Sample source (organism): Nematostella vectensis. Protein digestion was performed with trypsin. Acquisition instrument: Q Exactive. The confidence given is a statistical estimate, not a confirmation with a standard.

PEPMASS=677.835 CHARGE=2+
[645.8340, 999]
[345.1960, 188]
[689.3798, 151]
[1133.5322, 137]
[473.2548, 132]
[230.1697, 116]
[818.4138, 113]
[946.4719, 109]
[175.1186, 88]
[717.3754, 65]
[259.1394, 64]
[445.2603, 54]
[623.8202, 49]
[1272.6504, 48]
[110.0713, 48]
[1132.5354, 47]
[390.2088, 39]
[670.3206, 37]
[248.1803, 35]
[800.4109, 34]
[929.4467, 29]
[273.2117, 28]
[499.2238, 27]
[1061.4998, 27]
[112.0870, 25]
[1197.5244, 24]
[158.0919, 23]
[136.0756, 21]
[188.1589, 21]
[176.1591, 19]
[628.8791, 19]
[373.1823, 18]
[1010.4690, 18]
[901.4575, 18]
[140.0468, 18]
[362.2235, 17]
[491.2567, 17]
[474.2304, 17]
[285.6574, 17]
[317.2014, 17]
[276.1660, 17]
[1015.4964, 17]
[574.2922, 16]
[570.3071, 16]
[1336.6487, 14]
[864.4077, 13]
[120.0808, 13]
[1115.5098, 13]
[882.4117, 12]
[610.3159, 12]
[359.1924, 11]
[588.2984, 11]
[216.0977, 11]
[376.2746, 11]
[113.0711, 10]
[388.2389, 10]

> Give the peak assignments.
p-CH4SO++ 645.8340, b1 345.1960, a4 689.3798, b2 473.2548, intact tag 230.1697, y7-CH4SO 818.4138, y8-CH4SO 946.4719, y1 175.1186, b4 717.3754, y2-NH3 259.1394, a2 445.2603, y3 390.2088, b5-CH4SO 800.4109, b7-H2O 1061.4998, immonium R-NH3 112.0870, y1-NH3 158.0919, y3-NH3 373.1823, y8 1010.4690, b6-CH4SO 901.4575, y4 491.2567, y4-NH3 474.2304, a1 317.2014, y2 276.1660, b7-CH4SO 1015.4964, y5-CH4SO 574.2922, b3 570.3071, b5 864.4077, immonium F 120.0808, y7 882.4117

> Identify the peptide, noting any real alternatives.
(tmt)-DQPFM(ox)TNTR
Estimated confidence: high
Other contenders: none in contention

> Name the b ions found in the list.
b1, b2, b3, b4 and b5.

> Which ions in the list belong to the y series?
y1, y2, y3, y4, y7 and y8.